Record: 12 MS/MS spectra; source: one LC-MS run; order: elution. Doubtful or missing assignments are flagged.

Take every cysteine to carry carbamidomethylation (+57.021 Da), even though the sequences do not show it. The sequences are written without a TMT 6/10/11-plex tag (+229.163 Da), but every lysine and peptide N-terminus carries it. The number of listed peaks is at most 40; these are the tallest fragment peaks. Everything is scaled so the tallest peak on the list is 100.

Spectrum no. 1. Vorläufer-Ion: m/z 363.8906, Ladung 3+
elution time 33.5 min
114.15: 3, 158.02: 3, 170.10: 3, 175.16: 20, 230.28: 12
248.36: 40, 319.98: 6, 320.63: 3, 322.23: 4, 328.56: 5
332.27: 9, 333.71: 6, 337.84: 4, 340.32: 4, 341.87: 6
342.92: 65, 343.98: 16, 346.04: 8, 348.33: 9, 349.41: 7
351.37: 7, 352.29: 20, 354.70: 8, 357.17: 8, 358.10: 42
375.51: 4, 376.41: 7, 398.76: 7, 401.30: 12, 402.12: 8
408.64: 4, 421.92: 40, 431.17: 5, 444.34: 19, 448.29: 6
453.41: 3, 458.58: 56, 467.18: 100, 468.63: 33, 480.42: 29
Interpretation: no confident match
Observed mass: 1088.650 Da

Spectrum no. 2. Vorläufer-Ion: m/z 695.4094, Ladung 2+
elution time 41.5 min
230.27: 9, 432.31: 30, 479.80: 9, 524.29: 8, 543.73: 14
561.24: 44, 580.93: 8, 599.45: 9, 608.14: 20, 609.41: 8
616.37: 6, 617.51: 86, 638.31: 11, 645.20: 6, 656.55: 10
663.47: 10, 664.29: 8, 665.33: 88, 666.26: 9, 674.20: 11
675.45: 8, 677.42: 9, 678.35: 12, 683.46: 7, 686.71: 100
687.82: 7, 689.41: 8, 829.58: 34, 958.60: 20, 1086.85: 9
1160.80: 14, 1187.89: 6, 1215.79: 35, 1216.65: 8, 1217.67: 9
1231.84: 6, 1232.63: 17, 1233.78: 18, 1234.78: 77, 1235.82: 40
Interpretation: LKEEQER
Confidence in the match: possible, 60%
Observed mass: 1388.804 Da
Peak annotations: 432.31: y(3), 479.80: b(4)(2+), 524.29: y(6)(2+), 561.24: y(4), 683.46: b(2)-17, 686.71: precursor-18(2+), 829.58: b(3), 958.60: b(4), 1187.89: a(6), 1215.79: b(6), 1216.65: b(6) M+1

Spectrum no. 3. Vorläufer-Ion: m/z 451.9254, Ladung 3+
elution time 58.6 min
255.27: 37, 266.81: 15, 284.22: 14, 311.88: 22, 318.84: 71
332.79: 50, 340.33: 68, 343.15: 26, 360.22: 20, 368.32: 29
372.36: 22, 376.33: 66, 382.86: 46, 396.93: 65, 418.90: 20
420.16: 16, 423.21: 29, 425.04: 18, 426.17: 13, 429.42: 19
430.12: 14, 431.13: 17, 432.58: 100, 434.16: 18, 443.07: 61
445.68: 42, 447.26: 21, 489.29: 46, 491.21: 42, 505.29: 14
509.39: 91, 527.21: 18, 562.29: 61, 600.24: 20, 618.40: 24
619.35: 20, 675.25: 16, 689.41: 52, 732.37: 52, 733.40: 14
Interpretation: AAHIGIAMGQR
Confidence in the match: confident, 98%
Modifications: only the fixed ones | Protein: Ion-transporting P-type ATPase (PAPYR_4955, A0ABQ8ULM8) | Observed mass: 1352.754 Da | Order not fixed by the main ion series: G9-R11
Peak annotations: 255.27: b(3)(2+), 311.88: b(4)(2+), 340.33: b(5)(2+), 343.15: y(3)-17, 360.22: y(3), 372.36: b(2), 396.93: b(6)(2+), 423.21: y(8)(2+), 432.58: b(7)(2+), 491.21: y(4), 509.39: b(3), 527.21: y(10)(2+), 562.29: y(5), 675.25: y(6), 732.37: y(7), 733.40: y(7) M+1

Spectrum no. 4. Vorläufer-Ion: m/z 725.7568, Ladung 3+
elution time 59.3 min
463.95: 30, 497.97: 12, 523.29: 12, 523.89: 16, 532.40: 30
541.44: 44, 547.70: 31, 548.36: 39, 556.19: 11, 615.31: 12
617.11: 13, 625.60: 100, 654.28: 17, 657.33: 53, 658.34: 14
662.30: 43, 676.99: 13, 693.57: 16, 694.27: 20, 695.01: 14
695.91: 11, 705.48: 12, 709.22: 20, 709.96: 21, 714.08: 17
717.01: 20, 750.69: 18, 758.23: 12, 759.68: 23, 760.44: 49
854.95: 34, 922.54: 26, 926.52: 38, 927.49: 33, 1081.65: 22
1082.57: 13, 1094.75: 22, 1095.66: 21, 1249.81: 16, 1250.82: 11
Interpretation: unassigned
Observed mass: 2174.249 Da

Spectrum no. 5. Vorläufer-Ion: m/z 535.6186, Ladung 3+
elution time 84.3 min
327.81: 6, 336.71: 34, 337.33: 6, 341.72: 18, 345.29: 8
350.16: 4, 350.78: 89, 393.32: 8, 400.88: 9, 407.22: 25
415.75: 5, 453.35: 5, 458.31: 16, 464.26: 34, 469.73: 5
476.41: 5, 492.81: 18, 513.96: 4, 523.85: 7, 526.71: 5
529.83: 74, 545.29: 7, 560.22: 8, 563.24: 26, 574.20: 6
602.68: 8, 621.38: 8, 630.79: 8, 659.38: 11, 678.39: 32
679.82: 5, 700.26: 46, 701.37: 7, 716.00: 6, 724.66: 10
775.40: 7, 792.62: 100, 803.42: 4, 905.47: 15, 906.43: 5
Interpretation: unassigned
Observed mass: 1603.834 Da

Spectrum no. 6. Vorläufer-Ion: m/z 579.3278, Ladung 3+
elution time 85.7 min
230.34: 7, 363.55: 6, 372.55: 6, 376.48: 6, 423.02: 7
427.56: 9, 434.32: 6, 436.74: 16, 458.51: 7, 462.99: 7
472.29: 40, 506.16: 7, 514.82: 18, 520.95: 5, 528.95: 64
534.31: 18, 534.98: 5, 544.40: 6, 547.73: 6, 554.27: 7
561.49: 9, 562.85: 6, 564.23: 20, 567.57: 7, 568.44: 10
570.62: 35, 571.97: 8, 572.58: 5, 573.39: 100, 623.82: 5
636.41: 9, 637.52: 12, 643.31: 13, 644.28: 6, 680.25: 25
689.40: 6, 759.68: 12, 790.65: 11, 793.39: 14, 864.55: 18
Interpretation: LYHTQAIVFASTR
Confidence in the match: probable, 90%
Modifications: only the fixed ones | Protein: RNA helicase (PAPYR_9742, A0ABQ8U7N6) | Observed mass: 1734.962 Da | Order not fixed by the main ion series: L1-Y2, T4-Q5, V8-F9, A10-R13
Peak annotations: 434.32: y(4), 436.74: b(5)(2+), 472.29: b(6)(2+), 506.16: b(2), 528.95: b(7)(2+), 564.23: y(5)-17, 573.39: precursor-18(3+), 643.31: b(3), 644.28: b(3) M+1, 680.25: y(6), 793.39: y(7), 864.55: y(8)

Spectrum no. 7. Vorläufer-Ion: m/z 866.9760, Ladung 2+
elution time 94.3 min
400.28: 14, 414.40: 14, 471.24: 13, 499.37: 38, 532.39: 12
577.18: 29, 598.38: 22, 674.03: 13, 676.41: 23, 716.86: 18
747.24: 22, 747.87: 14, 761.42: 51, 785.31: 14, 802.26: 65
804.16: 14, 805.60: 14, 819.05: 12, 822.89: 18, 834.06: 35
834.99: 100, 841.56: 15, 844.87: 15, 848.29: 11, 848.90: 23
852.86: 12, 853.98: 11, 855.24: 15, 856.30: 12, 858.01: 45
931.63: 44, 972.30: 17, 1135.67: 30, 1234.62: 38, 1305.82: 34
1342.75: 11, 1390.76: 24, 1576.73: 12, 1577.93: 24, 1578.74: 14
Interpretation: IGVVYVAPGQESER
Confidence in the match: confident, 99%
Modifications: only the fixed ones | Protein: Ral GTPase-activating protein subunit alpha-2 (PAPYR_9581, A0ABQ8UDK9) | Observed mass: 1731.937 Da | Order not fixed by the main ion series: V6-A7, P8-E11, S12-R14
Peak annotations: 400.28: b(2), 471.24: a(3), 499.37: b(3), 598.38: b(4), 761.42: b(5), 785.31: y(7)-17, 802.26: y(7), 858.01: precursor-18(2+), 931.63: b(7), 972.30: y(9), 1135.67: y(10), 1234.62: y(11), 1342.75: b(11), 1390.76: y(13)

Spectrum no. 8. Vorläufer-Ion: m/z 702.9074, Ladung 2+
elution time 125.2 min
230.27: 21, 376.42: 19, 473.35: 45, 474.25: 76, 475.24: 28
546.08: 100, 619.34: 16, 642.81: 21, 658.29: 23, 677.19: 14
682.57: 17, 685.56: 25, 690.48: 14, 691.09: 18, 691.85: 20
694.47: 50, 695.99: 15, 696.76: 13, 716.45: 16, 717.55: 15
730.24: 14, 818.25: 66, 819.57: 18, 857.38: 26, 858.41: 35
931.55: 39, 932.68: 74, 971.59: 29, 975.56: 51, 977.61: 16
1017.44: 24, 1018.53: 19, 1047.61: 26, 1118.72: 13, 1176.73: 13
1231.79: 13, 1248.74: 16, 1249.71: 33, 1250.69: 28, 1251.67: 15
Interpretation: EDLAAQIFLR
Confidence in the match: possible, 40%
Observed mass: 1403.800 Da
Peak annotations: 474.25: b(2), 475.24: b(2) M+1, 658.29: b(4), 818.25: y(7), 857.38: b(6), 931.55: y(8)

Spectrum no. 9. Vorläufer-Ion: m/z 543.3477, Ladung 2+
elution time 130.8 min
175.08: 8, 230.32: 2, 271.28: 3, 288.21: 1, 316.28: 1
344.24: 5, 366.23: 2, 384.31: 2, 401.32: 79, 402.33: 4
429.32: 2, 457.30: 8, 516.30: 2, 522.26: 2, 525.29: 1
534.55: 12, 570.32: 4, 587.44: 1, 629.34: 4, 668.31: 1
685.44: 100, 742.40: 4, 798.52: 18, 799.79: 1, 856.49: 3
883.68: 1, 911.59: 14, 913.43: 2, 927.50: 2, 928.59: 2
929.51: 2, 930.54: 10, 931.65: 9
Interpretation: LGGLDILR
Confidence in the match: probable, 95%
Modifications: only the fixed ones | Protein: non-specific serine/threonine protein kinase (PAPYR_1047, A0ABQ8UTG0) | Observed mass: 1084.681 Da | Order not fixed by the main ion series: L1-G3
Peak annotations: 175.08: y(1), 271.28: y(2)-17, 288.21: y(2), 401.32: y(3), 402.33: y(3) M+1, 429.32: a(3), 457.30: b(3), 516.30: y(4), 534.55: precursor-18(2+), 570.32: b(4), 629.34: y(5), 685.44: b(5), 798.52: b(6), 911.59: b(7)

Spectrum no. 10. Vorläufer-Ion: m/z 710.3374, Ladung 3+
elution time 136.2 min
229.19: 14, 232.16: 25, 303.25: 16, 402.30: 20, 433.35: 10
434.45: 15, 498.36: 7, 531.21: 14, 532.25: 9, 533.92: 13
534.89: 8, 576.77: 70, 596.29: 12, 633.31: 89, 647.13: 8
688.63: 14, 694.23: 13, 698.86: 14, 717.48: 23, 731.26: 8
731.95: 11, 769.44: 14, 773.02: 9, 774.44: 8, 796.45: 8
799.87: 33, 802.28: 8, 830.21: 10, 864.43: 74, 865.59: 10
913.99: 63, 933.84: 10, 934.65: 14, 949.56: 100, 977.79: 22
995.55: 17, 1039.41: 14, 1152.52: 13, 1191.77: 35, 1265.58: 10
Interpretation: SCSADCELLFWEVAGR
Confidence in the match: confident, 99%
Modifications: only the fixed ones | Protein: 77 kDa echinoderm microtubule-associated protein (PAPYR_3190, A0ABQ8UN04) | Observed mass: 2127.990 Da | Order not fixed by the main ion series: S1-E7, G15-R16
Peak annotations: 232.16: y(2), 303.25: y(3), 402.30: y(4), 531.21: y(5), 576.77: b(8)(2+), 633.31: b(9)(2+), 717.48: y(6), 774.44: y(13)-18(2+), 799.87: b(11)(2+), 864.43: y(7), 865.59: y(7) M+1, 913.99: b(13)(2+), 949.56: b(14)(2+), 1039.41: b(7), 1152.52: b(8), 1265.58: b(9)

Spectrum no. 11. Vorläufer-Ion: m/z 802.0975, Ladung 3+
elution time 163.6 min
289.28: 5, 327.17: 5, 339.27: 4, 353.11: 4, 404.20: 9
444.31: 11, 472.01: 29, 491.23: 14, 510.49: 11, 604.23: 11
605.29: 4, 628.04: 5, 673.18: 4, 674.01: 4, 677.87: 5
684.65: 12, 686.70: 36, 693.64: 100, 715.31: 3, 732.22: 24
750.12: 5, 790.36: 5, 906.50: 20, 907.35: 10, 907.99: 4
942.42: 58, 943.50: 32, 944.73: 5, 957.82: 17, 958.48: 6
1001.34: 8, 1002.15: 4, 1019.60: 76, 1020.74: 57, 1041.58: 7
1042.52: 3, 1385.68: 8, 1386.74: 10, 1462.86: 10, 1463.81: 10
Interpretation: no reliable match
Observed mass: 2403.271 Da

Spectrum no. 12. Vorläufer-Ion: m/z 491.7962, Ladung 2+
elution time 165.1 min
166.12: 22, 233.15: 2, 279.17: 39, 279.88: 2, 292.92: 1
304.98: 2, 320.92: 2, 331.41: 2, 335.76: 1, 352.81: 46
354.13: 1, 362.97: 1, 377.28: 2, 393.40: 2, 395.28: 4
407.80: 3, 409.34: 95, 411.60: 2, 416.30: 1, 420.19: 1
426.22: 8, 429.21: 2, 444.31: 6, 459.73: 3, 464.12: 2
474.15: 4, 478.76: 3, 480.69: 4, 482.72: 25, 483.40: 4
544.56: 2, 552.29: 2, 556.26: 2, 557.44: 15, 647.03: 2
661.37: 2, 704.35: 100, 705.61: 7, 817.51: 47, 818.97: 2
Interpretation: no peptide assigned
Observed mass: 981.578 Da

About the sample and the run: The material is from Paratrimastix pyriformis. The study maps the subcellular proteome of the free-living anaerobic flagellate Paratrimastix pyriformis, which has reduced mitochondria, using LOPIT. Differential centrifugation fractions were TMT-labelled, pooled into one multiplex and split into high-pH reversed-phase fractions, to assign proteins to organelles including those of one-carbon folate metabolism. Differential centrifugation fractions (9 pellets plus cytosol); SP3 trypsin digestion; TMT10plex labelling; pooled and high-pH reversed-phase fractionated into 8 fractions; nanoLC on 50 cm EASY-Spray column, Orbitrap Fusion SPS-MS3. Sample details: material: cells; tmt channels: differential centrifugation subcellular fractions (LOPIT). Protease for the digest: trypsin. The measurements used Orbitrap Fusion as the mass spectrometer and CID for fragmentation. Fragments were measured at unit resolution, so match them within 0.5 m/z.